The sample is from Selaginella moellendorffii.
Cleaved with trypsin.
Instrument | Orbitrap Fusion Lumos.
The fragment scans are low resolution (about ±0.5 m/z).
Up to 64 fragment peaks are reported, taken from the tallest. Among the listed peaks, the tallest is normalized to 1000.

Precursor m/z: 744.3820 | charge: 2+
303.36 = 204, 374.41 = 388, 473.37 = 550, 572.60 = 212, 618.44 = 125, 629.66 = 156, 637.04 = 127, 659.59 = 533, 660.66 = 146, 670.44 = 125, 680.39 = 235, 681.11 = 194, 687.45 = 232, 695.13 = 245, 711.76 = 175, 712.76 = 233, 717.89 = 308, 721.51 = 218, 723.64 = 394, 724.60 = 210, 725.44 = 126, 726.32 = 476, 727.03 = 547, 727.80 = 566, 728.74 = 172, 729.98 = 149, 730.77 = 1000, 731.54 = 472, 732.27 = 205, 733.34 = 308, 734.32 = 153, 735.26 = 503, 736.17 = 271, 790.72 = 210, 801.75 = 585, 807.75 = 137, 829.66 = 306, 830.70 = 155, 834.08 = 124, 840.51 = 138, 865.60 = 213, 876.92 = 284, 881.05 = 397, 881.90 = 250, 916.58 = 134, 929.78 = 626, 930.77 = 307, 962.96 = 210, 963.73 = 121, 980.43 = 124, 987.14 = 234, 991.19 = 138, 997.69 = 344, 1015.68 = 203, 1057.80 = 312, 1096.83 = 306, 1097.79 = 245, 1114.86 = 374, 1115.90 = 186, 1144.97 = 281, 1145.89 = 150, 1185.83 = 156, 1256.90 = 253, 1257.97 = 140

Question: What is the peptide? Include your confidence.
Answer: GASQSQQAASVVAAGR (0.99)

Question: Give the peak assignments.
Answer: 303.36: y3, 374.41: y4, 473.37: y5, 572.60: y6, 637.04: y13(2+), 659.59: y7, 660.66: y7 13C, 670.44: b7-NH3, 687.45: b7, 712.76: y8-H2O, 730.77: y8, 735.26: p-H2O(2+), 801.75: y9, 829.66: b9, 830.70: b9 13C, 916.58: b10, 929.78: y10, 930.77: y10 13C, 997.69: b11-H2O, 1015.68: b11, 1057.80: y11, 1096.83: b12-H2O, 1114.86: b12, 1115.90: b12 13C, 1144.97: y12, 1145.89: y12 13C, 1185.83: b13, 1256.90: b14, 1257.97: b14 13C